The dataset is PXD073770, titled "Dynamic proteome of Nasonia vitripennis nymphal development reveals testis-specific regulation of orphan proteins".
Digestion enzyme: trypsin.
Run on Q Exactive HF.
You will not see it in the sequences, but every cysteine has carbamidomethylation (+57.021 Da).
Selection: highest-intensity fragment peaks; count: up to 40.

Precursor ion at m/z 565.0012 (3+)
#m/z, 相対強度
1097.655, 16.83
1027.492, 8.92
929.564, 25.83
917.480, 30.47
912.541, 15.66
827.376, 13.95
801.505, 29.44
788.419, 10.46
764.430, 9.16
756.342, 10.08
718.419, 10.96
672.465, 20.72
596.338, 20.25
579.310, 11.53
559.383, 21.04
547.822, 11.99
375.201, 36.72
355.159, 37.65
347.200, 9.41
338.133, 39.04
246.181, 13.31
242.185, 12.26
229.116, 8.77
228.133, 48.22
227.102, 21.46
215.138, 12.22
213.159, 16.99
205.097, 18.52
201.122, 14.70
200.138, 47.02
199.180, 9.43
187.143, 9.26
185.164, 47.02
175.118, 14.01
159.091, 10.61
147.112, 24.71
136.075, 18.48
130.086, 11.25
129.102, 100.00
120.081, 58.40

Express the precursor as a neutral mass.
The m/z less the proton mass (1.00728), all multiplied by 3, is 1691.982 Da.

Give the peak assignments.
147.112	y1
246.181	y2
559.383	y5
672.465	y6
801.505	y7
929.564	y8
1097.655	y10
242.185	b2
596.338	b5
347.200	b6 2+
764.430	b7
129.102	y1-H2O
130.086	y1-NH3
912.541	y8-NH3
579.310	b5-NH3
355.159	PEQ internal

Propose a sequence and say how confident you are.
LKPEQPAQELSLIVK
Certainty: 0.99

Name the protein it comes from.
CHK kinase-like domain-containing protein (100679580, A0A7M7IUA3), residues 65 to 79.

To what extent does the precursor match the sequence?
m/z calculated: 565.0013. Resulting error: -0.2 ppm.

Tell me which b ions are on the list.
b2, b5, b6 and b7.

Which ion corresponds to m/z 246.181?
The ion observed at m/z 246.181 is y2. It represents the last 2 residues (VK), charge 1+.